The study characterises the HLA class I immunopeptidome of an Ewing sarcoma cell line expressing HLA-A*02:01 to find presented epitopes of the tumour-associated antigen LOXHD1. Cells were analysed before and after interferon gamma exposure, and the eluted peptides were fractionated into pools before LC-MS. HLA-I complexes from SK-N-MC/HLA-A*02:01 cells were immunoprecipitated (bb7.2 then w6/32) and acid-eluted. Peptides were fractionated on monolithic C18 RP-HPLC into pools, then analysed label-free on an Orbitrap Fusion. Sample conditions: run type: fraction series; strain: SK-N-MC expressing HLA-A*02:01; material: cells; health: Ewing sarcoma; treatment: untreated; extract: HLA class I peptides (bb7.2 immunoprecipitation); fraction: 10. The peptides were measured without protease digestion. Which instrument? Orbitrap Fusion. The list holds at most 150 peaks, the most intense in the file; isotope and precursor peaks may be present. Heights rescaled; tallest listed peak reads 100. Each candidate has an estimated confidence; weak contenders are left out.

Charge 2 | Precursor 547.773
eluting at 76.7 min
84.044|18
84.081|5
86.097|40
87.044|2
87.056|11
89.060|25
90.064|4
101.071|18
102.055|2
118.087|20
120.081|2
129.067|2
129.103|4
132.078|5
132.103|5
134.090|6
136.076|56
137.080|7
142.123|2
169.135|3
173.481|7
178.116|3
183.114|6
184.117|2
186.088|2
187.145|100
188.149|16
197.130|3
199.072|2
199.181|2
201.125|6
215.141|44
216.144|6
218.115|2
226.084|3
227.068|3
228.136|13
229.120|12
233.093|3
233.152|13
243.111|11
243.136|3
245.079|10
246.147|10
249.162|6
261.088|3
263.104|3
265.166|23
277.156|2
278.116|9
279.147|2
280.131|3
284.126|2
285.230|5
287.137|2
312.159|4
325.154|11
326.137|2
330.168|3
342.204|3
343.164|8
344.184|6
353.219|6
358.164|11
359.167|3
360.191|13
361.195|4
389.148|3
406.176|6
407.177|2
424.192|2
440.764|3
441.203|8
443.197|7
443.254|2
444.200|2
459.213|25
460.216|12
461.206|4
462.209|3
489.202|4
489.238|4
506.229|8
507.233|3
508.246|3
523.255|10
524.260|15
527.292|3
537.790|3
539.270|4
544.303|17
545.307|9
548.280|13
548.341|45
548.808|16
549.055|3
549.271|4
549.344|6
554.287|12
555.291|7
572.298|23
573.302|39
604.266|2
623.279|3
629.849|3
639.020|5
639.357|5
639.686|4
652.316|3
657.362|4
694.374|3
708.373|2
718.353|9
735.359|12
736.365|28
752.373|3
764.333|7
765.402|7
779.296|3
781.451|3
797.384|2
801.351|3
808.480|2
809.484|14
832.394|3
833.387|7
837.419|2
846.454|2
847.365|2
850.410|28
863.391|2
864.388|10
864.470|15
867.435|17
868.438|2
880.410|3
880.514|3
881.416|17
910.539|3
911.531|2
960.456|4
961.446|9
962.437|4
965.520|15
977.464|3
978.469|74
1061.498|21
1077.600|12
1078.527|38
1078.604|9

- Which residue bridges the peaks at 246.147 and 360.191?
  That is a gap of 114.044, so it matches asparagine (N) (residue mass 114.043).

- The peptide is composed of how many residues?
  It contains 9 residues.

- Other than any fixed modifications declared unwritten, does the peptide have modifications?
  No modification to report.

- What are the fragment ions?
  a2 187.145
imm. Y 136.076
b2 215.141
imm. L/I 86.097
b4 459.213
b5 572.298
y1 118.087
imm. Q 101.071
imm. E-H2O 84.044
a5 544.303
a2 13C 188.149
y2-H2O 228.136
y3 360.191
y2-NH3 229.120
b6 735.359
b5-H2O 554.287
b4 13C 460.216
imm. N 87.056
internal-LED 358.164
y2 246.147
y4 523.255
a5 13C 545.307
b4-H2O 441.203
y4-NH3 506.229
y3-NH3 343.164
b5-H2O 13C 555.291
imm. Y 13C 137.080
internal-YNQ 406.176
b2 13C 216.144
b3 344.184
y3 13C 361.195
y4-NH3 13C 507.233
b8 977.464
internal-LED 13C 359.167
b2-H2O 197.130
y7 880.410
imm. E 102.055
y7-NH3 863.391
internal-YNQ 13C 407.177

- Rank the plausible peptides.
  TLEDIYNQV [99%]